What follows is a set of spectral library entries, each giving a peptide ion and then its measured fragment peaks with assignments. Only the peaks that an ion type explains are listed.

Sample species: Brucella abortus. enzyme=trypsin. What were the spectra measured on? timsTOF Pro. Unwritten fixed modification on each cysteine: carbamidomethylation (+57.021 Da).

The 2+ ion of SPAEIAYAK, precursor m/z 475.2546
256.128	11	b3
296.160	5	AEI-H2O internal
298.142	4	PAE internal
314.172	12	AEI internal
348.193	11	IAY internal
367.157	4	b4-H2O
381.216	29	y3
385.173	10	b4
385.211	7	AEIA internal
419.231	5	IAYA internal
431.740	23	y8^2
452.245	22	y4
477.238	4	EIAY internal
551.274	7	b6-H2O
565.333	41	y5
645.323	12	PAEIAY internal
694.383	64	y6
747.408	4	y7-H2O
765.415	100	y7
862.471	68	y8
949.504	25	prec
Estimated confidence: very high

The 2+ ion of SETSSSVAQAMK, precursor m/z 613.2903
217.083	19	b2
274.139	5	SSV internal
278.154	6	y2
318.130	19	b3
349.190	9	y3
387.155	17	b4-H2O
459.239	4	y4-H2O
460.226	6	y4-NH3
474.184	7	b5-H2O
477.253	12	y4
548.285	42	y5
604.286	29	prec-H2O^2
647.356	32	y6
734.388	38	y7
803.406	18	y8-H2O
821.417	60	y8
859.385	5	b9-H2O
908.451	69	y9
1009.500	100	y10
Estimated confidence: very high

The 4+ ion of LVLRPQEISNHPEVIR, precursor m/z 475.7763
307.186	5	y5^2
326.169	3	PEV internal
355.159	3	PQE internal
369.260	4	y3-H2O
370.246	6	y3-NH3
375.718	2	y6^2
387.272	22	y3
452.224	3	ISNH internal
495.302	7	LRPQ internal
498.304	3	y4-H2O
516.315	28	y4
596.341	22	y15^3
613.369	100	y5
700.868	4	y12-H2O^2
750.431	4	y6
934.472	15	y8-NH3
951.502	4	y8
1047.576	4	y9-NH3
1193.641	2	y10
1687.923	42	y14
Estimated confidence: very high

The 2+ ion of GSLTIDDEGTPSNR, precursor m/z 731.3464
230.149	3	a3
240.133	6	b3-H2O
245.076	3	DE internal
289.162	6	y2
331.199	4	a4
341.187	12	b4-H2O
359.190	20	b4
376.191	3	y3
444.278	3	a5
445.191	6	TIDD internal
454.266	38	b5-H2O
472.275	10	b5
473.247	81	y4
486.704	3	y9-H2O^2
552.251	2	y10^2
569.290	5	b6-H2O
574.296	15	y5
593.763	4	y11-H2O^2
594.272	3	y11-NH3^2
614.288	2	y6-NH3
631.315	31	y6
659.320	3	y12^2
702.333	6	b7
722.346	9	prec-H2O^2
742.349	5	y7-H2O
760.363	14	y7
813.360	5	b8-H2O
870.371	3	b9-H2O
875.387	20	y8
888.382	4	b9
971.438	9	b10-H2O
972.383	7	y9-H2O
990.412	100	y9
1103.492	32	y10
1173.517	2	b12
1186.545	2	y11-H2O
1204.541	17	y11
Estimated confidence: very high

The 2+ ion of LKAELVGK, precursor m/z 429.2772
204.135	4	y2
285.226	6	a3
303.203	22	y3
313.227	3	b3
399.227	3	ELVG internal
413.242	7	AELV internal
416.286	7	y4
420.766	8	prec-NH3^2
442.268	7	b4
527.316	4	y5-H2O
545.328	17	y5
555.355	3	b5
598.361	9	y6-H2O
616.366	100	y6
727.438	6	y7-NH3
744.460	40	y7
Estimated confidence: very high